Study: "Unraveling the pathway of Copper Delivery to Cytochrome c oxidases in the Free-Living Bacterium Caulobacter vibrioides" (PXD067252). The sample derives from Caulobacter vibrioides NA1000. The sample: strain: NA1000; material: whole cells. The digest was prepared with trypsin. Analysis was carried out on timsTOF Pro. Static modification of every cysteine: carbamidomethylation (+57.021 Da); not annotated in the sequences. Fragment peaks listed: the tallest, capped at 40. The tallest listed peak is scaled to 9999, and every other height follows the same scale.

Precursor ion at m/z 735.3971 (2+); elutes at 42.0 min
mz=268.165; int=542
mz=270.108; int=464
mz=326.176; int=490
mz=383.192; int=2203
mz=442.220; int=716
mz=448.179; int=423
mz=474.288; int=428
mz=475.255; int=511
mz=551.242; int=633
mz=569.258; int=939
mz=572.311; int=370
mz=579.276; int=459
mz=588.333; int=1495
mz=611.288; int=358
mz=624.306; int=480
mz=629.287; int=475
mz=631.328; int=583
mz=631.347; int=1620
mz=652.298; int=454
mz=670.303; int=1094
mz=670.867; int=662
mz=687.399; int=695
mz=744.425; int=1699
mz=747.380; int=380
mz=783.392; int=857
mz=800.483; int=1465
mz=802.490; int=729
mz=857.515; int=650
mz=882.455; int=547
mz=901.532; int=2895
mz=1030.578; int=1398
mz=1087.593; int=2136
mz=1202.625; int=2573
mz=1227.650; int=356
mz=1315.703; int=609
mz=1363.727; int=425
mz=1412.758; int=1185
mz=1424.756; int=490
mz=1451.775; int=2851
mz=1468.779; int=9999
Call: GPLDGETLVNDLVK (prob. 0.99)
PTMs: none; Calculated mass: 1468.7773 Da; Error: +1.6 ppm; Explained intensity: 47%; Cleavages seen: 10 of 13; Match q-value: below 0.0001; Protein: Glutamate--tRNA ligase (gltX, Q9A721); Residues: 147-160; Protein's organism: Caulobacter vibrioides; Precursor neutral mass: 1468.780 Da; Residues the ladder does not order: D11-K14
Assigned peaks:
* 474.288 = y4
* 588.333 = y5
* 687.399 = y6
* 800.483 = y7
* 901.532 = y8
* 1030.578 = y9
* 1087.593 = y10
* 1202.625 = y11
* 1315.703 = y12
* 1412.758 = y13
* 268.165 = b3
* 383.192 = b4
* 569.258 = b6
* 670.303 = b7
* 783.392 = b8
* 882.455 = b9
* 551.242 = b6-H2O
* 652.298 = b7-H2O